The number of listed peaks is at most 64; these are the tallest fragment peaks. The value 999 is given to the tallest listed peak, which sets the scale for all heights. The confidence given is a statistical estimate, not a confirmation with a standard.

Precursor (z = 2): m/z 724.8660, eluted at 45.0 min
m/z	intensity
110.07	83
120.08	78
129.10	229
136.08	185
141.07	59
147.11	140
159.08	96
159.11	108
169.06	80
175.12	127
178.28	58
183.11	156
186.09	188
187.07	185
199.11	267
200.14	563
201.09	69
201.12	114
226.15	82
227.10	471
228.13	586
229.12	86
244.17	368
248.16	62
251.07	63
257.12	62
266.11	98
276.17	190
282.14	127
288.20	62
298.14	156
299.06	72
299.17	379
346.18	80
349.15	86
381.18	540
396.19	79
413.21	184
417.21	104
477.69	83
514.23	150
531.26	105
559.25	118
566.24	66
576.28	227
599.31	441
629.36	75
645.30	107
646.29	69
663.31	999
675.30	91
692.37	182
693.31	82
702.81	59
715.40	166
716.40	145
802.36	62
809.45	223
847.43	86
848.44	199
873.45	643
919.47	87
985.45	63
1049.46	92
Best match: NLANYPLPGNM[+15.9949]TK, probability 0.90; or NLANYPLP[+15.9949]GNMTK, probability 0.05
PTMs: oxidation on M11; Formula: C63H101N17O20S; Precursor mass error: +3.1 ppm; Explained intensity: 47%; Cleavages seen: 7 of 12; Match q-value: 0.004; Neutral mass: 1447.717 Da
Ions assigned for the leading candidate: 129.10 -> y1-H2O; 136.08 -> Imm-Y; 147.11 -> y1; 200.14 -> a2; 228.13 -> b2; 248.16 -> y2; 282.14 -> b3-NH3; 299.17 -> b3; 349.15 -> int(ANY); 396.19 -> b4-NH3; 413.21 -> b4; 559.25 -> b5-NH3; 576.28 -> b5; 599.31 -> y6-CH4SO; 645.30 -> y6-H2O; 663.31 -> y6; 809.45 -> y8-CH4SO; 873.45 -> y8

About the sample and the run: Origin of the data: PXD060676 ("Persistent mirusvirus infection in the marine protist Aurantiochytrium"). Sample conditions: organism: Aurantiochytrium limacinum; strain: ATCC MYA-1381. The protease here was trypsin. The instrument was Orbitrap Fusion Lumos, and the fragmentation method was HCD.